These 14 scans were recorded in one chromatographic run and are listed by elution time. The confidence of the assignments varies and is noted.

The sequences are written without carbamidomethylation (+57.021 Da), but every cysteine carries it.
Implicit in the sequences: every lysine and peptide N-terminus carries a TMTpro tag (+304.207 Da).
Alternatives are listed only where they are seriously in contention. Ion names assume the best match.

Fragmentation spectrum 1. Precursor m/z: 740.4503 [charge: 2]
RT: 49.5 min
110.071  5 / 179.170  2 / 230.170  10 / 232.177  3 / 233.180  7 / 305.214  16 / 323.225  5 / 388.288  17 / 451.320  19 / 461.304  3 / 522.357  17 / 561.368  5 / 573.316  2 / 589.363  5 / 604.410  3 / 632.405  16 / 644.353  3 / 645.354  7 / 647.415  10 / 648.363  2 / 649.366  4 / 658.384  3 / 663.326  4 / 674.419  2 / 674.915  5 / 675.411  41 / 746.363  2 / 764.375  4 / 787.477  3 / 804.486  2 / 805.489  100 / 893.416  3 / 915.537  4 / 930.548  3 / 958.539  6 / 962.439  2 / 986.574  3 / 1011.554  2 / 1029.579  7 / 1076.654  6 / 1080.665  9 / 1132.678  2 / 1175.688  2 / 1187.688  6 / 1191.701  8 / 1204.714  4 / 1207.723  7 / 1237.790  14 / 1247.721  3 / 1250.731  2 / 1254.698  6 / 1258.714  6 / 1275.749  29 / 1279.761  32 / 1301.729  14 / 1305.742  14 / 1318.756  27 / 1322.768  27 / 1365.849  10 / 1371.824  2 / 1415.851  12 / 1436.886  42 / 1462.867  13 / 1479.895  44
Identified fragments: none
Leading candidate: no reliable match

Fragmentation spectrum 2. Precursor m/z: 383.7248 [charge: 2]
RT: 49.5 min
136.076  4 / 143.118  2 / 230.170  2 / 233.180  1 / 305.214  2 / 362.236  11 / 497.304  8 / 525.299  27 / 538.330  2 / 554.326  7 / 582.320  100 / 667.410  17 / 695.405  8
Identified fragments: none
Leading candidate: no confident match

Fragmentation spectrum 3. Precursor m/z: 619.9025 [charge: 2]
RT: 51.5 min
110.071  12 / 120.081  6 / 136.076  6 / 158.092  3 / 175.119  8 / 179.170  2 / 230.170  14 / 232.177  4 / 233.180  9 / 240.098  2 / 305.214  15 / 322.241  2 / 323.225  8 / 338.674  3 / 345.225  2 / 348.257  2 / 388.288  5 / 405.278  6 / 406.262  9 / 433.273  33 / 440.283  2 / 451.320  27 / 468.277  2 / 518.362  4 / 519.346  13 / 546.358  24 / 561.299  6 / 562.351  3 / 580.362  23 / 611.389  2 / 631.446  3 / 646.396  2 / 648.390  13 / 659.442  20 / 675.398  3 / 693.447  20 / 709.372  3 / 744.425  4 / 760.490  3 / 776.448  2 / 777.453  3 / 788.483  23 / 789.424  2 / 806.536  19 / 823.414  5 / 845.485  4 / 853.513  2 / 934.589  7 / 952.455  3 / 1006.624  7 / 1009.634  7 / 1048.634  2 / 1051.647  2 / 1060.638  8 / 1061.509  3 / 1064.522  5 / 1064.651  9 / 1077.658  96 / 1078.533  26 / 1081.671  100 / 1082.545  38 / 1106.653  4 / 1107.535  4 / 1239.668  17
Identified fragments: none
Leading candidate: no reliable match

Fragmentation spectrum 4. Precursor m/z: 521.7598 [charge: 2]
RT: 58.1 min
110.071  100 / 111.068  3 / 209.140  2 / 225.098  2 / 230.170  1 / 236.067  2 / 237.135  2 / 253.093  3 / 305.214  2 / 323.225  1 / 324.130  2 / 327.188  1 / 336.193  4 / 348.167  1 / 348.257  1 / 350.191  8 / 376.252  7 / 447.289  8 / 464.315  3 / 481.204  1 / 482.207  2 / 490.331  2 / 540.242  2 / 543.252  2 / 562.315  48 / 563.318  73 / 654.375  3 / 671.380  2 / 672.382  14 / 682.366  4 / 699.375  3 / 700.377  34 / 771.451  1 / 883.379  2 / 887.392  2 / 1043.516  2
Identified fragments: none
Leading candidate: no confident match

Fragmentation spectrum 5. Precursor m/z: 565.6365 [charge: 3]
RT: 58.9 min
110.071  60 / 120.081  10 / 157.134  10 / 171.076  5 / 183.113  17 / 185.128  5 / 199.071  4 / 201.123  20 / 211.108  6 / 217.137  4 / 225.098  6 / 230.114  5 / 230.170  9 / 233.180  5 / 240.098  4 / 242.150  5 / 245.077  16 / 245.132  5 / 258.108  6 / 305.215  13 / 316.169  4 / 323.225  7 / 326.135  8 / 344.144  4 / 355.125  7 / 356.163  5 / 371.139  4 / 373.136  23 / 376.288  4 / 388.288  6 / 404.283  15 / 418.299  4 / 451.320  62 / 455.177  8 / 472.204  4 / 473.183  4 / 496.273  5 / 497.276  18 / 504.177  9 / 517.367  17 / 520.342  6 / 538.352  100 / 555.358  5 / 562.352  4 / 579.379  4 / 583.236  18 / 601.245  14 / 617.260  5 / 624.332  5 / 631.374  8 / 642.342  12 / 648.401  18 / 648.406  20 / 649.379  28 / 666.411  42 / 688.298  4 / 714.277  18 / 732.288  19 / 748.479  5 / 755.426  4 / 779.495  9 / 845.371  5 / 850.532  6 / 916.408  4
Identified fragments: none
Leading candidate: no reliable match

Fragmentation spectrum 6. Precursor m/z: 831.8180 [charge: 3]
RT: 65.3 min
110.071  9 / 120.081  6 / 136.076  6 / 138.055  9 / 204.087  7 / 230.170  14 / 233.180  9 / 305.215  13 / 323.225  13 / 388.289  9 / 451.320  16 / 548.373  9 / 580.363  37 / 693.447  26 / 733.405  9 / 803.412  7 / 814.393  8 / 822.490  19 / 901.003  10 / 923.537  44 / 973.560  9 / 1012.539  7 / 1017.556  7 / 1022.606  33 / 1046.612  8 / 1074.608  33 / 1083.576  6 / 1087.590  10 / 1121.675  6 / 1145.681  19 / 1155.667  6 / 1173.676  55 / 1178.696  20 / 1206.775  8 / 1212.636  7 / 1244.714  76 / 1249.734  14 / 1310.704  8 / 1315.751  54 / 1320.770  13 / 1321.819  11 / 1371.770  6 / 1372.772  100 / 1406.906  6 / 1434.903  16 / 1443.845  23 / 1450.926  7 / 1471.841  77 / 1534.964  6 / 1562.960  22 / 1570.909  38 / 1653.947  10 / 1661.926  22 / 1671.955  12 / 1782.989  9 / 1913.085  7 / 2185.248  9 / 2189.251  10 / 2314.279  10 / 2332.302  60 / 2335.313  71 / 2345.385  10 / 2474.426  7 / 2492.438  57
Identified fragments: none
Leading candidate: unassigned

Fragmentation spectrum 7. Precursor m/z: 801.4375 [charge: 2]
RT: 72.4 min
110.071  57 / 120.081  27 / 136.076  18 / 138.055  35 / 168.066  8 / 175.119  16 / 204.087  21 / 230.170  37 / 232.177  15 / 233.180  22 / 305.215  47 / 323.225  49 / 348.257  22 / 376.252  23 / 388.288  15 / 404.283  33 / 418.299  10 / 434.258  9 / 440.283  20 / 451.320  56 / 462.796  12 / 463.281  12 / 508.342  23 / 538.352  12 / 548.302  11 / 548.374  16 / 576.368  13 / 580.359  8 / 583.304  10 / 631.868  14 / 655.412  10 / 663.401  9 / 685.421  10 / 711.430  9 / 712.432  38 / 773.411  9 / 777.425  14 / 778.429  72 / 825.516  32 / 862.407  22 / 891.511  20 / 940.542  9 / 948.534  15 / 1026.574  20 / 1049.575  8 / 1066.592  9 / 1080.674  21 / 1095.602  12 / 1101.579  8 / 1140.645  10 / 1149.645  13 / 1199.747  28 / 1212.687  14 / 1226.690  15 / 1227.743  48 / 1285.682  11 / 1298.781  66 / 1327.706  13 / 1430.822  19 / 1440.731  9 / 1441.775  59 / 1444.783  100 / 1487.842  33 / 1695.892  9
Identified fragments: none
Leading candidate: unidentified
A peptide near this m/z would explain some peaks: ASLSDIGFGK (2+, m/z 801.97): 451.320 (y1), 463.281 (b2), 508.342 (y2), 576.368 (b3), 655.412 (y3), 663.401 (b4), 712.432 (y4), 778.429 (b5), 825.516 (y5), 891.511 (b6), 940.542 (y6), 948.534 (b7), 1095.602 (b8)

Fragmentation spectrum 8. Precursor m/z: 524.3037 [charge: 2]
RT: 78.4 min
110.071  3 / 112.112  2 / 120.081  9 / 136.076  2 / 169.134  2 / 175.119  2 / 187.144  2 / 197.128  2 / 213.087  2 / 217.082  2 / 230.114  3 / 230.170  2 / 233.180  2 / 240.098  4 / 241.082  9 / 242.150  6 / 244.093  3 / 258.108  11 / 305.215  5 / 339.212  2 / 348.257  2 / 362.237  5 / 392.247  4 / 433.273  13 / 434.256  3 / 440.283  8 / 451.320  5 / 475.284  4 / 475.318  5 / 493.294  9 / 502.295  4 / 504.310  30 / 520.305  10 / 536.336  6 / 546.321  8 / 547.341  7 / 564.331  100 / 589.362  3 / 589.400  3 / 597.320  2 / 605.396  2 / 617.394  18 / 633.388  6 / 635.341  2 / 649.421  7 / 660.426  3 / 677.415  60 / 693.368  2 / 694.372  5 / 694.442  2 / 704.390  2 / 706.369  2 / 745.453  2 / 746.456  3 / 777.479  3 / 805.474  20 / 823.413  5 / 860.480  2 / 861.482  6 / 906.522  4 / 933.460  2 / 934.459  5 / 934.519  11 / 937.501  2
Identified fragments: none
Leading candidate: not identified

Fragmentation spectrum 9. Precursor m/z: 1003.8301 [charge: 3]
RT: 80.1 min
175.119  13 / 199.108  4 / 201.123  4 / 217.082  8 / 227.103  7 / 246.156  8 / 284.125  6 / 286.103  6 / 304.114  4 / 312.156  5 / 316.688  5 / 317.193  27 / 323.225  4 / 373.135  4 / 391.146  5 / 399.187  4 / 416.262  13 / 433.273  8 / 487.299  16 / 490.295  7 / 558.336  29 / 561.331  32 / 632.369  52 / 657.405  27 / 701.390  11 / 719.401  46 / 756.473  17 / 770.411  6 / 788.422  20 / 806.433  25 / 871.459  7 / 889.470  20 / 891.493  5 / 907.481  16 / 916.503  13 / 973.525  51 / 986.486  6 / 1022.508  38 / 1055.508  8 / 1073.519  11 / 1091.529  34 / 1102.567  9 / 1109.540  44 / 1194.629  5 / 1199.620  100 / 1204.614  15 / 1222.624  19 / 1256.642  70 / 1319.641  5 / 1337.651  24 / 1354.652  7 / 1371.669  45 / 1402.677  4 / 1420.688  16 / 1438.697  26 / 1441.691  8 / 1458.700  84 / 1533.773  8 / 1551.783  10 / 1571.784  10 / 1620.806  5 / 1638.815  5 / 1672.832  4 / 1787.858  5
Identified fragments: none
Leading candidate: not identified

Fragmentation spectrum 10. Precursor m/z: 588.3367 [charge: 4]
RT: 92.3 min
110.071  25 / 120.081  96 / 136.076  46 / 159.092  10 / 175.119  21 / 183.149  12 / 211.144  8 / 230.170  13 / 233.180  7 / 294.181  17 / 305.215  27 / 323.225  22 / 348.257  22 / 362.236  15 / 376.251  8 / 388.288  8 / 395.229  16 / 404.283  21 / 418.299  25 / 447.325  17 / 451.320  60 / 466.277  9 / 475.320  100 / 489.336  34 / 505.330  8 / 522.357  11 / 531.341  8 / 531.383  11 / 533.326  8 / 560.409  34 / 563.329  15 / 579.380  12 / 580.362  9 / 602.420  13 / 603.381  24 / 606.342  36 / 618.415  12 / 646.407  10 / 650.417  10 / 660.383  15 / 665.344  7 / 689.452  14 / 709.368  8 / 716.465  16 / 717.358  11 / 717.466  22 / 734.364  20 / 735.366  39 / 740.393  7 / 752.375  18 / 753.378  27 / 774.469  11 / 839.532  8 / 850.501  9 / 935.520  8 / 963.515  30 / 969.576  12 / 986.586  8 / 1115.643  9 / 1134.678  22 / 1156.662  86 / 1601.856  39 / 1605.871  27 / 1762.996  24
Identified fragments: none
Leading candidate: unidentified

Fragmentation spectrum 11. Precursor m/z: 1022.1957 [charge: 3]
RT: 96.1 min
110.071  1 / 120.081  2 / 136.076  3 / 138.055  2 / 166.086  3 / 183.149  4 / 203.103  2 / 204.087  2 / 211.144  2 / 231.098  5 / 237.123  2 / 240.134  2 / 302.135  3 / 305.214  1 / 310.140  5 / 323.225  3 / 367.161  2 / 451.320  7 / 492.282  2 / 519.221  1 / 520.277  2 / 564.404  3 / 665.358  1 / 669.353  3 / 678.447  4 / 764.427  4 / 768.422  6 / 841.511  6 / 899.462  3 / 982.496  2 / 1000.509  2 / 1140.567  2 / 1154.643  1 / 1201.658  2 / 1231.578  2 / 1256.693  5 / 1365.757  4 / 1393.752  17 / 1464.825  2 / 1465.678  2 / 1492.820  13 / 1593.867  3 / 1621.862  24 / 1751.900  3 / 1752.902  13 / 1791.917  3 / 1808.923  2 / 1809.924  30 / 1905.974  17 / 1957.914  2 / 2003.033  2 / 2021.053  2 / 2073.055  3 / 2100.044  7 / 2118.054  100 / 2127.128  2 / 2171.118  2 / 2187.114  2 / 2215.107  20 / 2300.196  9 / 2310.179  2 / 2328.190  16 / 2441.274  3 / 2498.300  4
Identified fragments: none
Leading candidate: unknown

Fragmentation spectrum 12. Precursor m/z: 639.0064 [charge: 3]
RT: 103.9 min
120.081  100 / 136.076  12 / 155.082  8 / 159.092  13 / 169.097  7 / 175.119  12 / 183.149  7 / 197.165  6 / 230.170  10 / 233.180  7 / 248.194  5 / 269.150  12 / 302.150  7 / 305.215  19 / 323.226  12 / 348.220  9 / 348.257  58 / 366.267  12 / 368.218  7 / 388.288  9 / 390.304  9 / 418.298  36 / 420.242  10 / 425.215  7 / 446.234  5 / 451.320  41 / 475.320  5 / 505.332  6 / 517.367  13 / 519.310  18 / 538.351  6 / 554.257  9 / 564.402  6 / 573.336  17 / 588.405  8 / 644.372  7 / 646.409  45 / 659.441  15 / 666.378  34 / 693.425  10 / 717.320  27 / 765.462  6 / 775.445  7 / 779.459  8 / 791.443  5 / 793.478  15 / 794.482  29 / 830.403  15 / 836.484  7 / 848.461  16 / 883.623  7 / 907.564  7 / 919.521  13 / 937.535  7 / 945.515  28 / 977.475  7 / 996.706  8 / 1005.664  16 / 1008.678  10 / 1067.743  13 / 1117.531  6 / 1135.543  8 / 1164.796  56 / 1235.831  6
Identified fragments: none
Leading candidate: no peptide assigned

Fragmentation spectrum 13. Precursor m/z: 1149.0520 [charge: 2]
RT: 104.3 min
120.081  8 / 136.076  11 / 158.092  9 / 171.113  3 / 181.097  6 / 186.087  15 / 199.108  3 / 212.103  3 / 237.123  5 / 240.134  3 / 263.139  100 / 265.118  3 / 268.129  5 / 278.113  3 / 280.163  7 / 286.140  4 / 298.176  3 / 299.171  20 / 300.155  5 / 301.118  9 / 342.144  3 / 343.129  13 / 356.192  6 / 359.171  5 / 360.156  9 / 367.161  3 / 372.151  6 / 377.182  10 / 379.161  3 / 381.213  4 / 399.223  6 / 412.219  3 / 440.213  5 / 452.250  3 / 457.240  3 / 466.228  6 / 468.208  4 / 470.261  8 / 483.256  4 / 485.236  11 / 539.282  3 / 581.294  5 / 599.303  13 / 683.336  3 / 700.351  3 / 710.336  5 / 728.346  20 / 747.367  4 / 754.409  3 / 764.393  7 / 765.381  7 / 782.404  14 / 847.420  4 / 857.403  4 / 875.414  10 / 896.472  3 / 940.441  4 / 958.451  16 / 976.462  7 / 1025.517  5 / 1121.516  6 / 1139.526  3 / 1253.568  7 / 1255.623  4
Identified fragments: none
Leading candidate: unidentified

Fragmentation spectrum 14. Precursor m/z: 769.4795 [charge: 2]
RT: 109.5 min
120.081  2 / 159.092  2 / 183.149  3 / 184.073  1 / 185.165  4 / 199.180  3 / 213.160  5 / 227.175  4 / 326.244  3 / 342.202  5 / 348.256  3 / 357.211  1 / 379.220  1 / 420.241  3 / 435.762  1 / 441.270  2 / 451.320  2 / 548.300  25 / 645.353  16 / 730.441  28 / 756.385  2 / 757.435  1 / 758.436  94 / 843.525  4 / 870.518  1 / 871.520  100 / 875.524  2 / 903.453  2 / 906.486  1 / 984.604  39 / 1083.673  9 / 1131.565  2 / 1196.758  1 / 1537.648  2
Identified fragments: none
Leading candidate: none found

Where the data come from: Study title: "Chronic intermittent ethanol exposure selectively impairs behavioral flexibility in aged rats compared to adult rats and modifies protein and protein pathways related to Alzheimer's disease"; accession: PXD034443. The sample was sourced from Rattus norvegicus. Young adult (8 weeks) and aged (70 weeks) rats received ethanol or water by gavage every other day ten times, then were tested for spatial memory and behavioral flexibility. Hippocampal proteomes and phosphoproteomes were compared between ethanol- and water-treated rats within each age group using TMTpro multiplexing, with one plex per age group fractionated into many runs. The sample: material: hippocampus; time: aged (70 weeks old at start); tmt mix: ethanol gavage and water gavage rats; fraction: 12. Proteins were subjected to digestion with trypsin. For these measurements the instrument was Q Exactive HF.